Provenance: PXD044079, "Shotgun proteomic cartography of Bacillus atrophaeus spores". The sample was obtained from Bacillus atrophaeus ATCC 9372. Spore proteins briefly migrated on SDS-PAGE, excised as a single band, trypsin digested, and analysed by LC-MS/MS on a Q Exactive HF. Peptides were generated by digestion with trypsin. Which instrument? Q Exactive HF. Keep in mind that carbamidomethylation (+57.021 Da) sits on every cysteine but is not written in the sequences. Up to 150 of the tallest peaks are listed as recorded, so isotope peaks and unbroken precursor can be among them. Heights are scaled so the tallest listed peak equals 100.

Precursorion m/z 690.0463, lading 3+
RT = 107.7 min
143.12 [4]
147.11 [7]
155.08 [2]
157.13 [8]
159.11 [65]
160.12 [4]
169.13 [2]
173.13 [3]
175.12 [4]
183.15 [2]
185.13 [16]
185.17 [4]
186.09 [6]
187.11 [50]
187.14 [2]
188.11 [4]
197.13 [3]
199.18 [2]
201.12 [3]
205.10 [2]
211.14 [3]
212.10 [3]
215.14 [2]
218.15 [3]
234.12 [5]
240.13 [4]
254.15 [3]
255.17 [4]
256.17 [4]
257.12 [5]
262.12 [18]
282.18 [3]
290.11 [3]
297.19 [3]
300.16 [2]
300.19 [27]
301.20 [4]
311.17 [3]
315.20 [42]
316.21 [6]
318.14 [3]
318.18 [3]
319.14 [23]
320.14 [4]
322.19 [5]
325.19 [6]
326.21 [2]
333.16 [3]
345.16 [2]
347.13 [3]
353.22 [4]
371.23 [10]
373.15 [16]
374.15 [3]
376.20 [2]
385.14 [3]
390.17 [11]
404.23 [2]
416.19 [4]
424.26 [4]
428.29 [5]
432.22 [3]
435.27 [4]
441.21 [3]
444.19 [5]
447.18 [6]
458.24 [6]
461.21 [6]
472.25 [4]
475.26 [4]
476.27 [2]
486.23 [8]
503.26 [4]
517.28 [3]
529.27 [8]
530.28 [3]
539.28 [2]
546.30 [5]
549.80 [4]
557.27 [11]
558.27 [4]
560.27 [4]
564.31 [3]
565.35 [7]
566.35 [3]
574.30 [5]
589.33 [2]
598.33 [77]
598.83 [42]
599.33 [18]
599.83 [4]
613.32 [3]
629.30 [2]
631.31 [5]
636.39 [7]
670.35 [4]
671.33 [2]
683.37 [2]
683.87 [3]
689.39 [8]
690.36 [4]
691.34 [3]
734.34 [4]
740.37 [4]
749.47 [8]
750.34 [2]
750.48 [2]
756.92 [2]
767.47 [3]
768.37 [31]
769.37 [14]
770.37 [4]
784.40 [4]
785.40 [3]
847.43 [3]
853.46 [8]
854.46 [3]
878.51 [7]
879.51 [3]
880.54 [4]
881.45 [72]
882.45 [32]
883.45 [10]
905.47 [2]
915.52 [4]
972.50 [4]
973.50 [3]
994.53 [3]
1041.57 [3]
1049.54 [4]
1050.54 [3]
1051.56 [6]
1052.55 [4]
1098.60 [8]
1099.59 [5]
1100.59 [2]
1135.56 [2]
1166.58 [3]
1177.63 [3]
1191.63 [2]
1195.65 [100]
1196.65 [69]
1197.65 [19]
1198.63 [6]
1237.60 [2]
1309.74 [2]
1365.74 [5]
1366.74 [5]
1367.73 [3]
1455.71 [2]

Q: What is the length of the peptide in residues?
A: The peptide has 20 residues.

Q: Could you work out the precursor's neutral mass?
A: First m/z − 1.00728, then × 3: 2067.117 Da.

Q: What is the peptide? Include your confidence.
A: {"SVLAANFGIPGYELAHIPAK": "very strong"}

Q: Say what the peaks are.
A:
y1 147.11
int. PG 155.08
int. LA-CO 157.13
a2 159.11
a2 isotope 160.12
int. IP-CO 183.15
int. LA 185.13
int. AN 186.09
b2 187.11
b2 isotope 188.11
y2-NH3 201.12
int. FG 205.10
int. IP 211.14
y2 218.15
int. NF-CO 234.12
int. LAA 256.17
int. AAN 257.12
int. NF 262.12
b3-H2O 282.18
y3-H2O 297.19
b3 300.19
b3 isotope 301.20
y3 315.20
y3 isotope 316.21
int. PGY 318.14
int. FGI 318.18
int. NFG 319.14
int. NFG isotope 320.14
int. LAH 322.19
int. GIPG 325.19
int. ANF 333.16
b4-H2O 353.22
b4 371.23
int. ANFG 390.17
b5-H2O 424.26
y4 428.29
int. NFGI 432.22
int. LAHI 435.27
int. PGYE 447.18
b6-NH3 539.28
y10 2+ 549.80
int. PGYEL 560.27
y5 565.35
y5 isotope 566.35
y11-H2O 2+ 589.33
y11 2+ 598.33
y11 2+ isotope 598.83
y11 2+ 2nd isotope 599.33
y11 2+ 3rd isotope 599.83
int. PGYELA 631.31
y6 636.39
y13 2+ 683.37
y13 2+ isotope 683.87
y7 749.47
y7 isotope 750.48
y14 2+ 756.92
y8 878.51
y8 isotope 879.51
y9 1041.57
y10 1098.60
y11-H2O 1177.63
y11 1195.65
y11 isotope 1196.65
y11 2nd isotope 1197.65
y13 1365.74
y13 isotope 1366.74
y13 2nd isotope 1367.73

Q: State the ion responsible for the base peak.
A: Ion y11 is the peak at m/z 1195.65: the last 11 residues (PGYELAHIPAK), charge 1+.

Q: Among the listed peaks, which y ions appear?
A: y1, y2, y3, y4, y5, y6, y7, y8, y9, y10, y11, y13 and y14.